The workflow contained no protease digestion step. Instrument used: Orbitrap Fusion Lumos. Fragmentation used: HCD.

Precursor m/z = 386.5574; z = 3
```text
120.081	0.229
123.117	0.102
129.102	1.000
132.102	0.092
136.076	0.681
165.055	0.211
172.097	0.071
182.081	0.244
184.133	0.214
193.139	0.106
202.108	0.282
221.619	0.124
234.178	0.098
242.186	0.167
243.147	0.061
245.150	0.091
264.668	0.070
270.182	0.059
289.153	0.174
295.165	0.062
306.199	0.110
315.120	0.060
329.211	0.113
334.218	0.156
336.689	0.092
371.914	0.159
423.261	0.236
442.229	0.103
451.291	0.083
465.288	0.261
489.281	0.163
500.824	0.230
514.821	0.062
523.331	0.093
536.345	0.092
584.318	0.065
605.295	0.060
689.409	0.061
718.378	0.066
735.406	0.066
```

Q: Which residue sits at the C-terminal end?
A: Tyrosine, written Y.

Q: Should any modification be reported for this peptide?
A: None.

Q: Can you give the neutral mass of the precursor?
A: In daltons, 1156.650, from (m/z − 1.00728) × 3.

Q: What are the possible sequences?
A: KKSDYIKLY
Reliability: 0.99

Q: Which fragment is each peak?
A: 129.102 b(2)++, 136.076 immonium Y, 182.081 y(1), 423.261 y(3), 242.186 IK internal, 221.619 b(4)-NH3++, 442.229 b(4)-NH3, 536.345 y(4), 718.378 b(6)-NH3, 735.406 b(6), 295.165 y(2), 605.295 b(5)-NH3

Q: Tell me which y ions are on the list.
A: y1, y2, y3 and y4.

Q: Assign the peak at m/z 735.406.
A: The signal at m/z 735.406 is annotated b(6): the first 6 residues (KKSDYI), charge 1+.

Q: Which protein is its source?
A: Putative endoplasmin-like protein (HSP90B2P, Q58FF3), residues 61 to 69; the same sequence is also encoded elsewhere (other genes: 1).

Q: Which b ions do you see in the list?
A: b2 and b6.